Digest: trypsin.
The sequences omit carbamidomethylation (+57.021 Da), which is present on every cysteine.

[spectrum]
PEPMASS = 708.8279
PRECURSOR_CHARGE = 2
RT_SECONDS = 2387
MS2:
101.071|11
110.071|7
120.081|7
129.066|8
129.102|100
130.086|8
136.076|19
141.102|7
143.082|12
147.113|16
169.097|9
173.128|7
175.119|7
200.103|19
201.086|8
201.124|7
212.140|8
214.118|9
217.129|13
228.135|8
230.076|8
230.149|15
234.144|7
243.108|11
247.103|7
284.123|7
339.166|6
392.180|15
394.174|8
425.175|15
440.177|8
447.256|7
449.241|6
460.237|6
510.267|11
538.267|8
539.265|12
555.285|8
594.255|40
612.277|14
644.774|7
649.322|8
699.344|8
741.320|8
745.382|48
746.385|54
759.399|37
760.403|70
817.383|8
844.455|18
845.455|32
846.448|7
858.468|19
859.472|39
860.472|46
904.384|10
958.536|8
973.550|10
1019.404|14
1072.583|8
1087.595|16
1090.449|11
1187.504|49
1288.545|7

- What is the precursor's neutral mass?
  1415.641 Da, i.e. (m/z − 1.00728) × 2.

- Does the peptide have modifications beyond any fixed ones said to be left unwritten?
  Modifications to report: none.

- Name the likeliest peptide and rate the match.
  KTPADYEAFCSK
Reliability: 99%

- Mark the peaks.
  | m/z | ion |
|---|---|
| 120.081 | F immonium |
| 129.102 | y1-H2O+ |
| 130.086 | y1-NH3+ |
| 136.076 | Y immonium |
| 147.113 | y1+ |
| 212.140 | b2-H2O+ |
| 230.149 | b2+ |
| 234.144 | y2+ |
| 284.123 | internal-PAD |
| 394.174 | y3+ |
| 594.255 | y10++ |
| 612.277 | y5+ |
| 644.774 | y11++ |
| 741.320 | y6+ |
| 904.384 | y7+ |
| 1019.404 | y8+ |
| 1090.449 | y9+ |
| 1187.504 | y10+ |
| 1288.545 | y11+ |

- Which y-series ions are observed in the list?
  y1, y2, y3, y5, y6, y7, y8, y9, y10 and y11.

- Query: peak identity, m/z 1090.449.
  You are looking at y9+ at m/z 1090.449, which corresponds to the last 9 residues (ADYEAFCSK), charge 1+.

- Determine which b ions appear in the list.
  b2.

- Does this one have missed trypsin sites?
  After K1; 1 in total.